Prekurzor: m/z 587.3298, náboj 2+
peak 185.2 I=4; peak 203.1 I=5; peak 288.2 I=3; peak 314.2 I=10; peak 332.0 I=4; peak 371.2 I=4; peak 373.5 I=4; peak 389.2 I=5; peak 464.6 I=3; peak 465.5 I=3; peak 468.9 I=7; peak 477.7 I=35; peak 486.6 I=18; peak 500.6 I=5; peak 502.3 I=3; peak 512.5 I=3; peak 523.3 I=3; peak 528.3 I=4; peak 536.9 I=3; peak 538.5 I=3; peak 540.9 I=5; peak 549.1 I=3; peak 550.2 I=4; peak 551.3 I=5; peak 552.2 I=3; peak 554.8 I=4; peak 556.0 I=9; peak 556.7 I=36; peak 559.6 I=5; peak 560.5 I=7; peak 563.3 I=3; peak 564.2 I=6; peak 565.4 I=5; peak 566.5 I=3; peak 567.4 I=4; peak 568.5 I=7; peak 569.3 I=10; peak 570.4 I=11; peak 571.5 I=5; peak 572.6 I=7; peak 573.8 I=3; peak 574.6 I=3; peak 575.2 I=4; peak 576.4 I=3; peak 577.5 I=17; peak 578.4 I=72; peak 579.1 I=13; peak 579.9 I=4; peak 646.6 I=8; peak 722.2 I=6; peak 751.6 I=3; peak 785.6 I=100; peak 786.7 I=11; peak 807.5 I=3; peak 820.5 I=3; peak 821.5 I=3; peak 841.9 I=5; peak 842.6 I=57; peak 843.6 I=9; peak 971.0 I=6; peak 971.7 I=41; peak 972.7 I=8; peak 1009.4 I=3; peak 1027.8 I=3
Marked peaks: 559.6 = y4+ | 646.6 = y5+ | 842.6 = y7+ | 971.7 = y8+ | 486.6 = y8++ | 203.1 = b2+ | 1027.8 = b9+ | 477.7 = y8-H2O++ | 185.2 = b2-H2O+ | 314.2 = b3-H2O+ | 578.4 = prec-H2O++ | 843.6 = y7+ 13C | 972.7 = y8+ 13C
Peptide matches:
1. TTEPVSE[Carbamidomethyl]LLK (0.65)
Precursor neutral mass: 1172.645 Da

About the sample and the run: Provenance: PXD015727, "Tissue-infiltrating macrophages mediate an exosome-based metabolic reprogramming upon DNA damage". Species: Mus musculus. Sample conditions: run type: fraction series; material: bone marrow-derived macrophage conditioned medium; medium: serum-free medium; time: 24 hours culture; extract: SDS-PAGE gel slices, in-gel trypsin digest. The proteins underwent trypsin digestion. Instrument = LTQ Orbitrap. Fragments were measured at unit resolution, so match them within 0.5 m/z.